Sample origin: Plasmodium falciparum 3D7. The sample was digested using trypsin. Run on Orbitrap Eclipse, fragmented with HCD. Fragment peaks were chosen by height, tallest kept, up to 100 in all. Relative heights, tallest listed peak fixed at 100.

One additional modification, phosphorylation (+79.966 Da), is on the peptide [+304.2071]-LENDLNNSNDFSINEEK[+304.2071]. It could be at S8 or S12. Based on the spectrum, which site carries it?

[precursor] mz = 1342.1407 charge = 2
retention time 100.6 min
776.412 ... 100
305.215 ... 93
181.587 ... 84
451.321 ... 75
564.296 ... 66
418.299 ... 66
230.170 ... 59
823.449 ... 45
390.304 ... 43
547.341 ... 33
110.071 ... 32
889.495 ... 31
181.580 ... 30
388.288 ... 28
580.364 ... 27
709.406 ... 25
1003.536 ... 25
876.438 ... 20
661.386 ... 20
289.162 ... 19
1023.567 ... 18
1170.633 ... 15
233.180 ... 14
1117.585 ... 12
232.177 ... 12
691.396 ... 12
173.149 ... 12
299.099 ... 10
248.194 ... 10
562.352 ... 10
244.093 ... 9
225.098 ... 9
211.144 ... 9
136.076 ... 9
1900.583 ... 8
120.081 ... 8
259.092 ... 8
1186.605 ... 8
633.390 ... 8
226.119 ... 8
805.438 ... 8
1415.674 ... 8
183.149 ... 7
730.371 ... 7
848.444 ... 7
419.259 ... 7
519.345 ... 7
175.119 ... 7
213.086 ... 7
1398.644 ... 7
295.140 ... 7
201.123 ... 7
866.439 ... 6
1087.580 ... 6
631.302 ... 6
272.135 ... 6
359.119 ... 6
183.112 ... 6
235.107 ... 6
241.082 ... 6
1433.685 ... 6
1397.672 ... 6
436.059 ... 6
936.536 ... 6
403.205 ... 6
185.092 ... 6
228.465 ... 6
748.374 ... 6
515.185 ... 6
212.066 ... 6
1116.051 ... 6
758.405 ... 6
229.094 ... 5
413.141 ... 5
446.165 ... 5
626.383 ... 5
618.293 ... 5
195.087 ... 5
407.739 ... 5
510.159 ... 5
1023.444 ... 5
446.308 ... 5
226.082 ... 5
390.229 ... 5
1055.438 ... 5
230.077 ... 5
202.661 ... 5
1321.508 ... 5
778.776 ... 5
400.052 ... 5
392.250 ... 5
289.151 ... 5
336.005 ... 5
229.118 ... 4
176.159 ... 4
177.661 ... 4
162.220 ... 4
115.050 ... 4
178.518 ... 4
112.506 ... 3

ion(s): y6 at 1023.567 and y7 at 1170.633 | fits: S8 | does not fit: S12. Site assignment: S8 ([+304.2071]-LENDLNNS[+79.9663]NDFSINEEK[+304.2071]).

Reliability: confident, 99%
Matched peaks:
- 776.41: b4
- 305.22: tag ion
- 451.32: y1
- 418.30: b1
- 823.45: y4
- 390.30: a1
- 547.34: b2
- 889.50: b5
- 580.36: y2
- 709.41: y3
- 1003.54: b6
- 661.39: b3
- 1023.57: y6
- 1170.63: y7
- 1117.59: b7
- 691.40: y3-H2O
- 562.35: y2-H2O
- 244.09: int EN
- 120.08: immonium F
- 259.09: int EE
- 1186.61: b8-H3PO4
- 633.39: a3
- 805.44: y4-H2O
- 1415.67: b10-H3PO4
- 519.35: a2
- 201.12: int SI
- 359.12: int END
- 183.11: int SI-H2O
- 235.11: int FS
- 241.08: int EE-H2O
- 936.54: y5
- 758.41: b4-H2O
- 229.09: int NN
- 226.08: int EN-H2O
- 230.08: int ND
- 229.12: int DL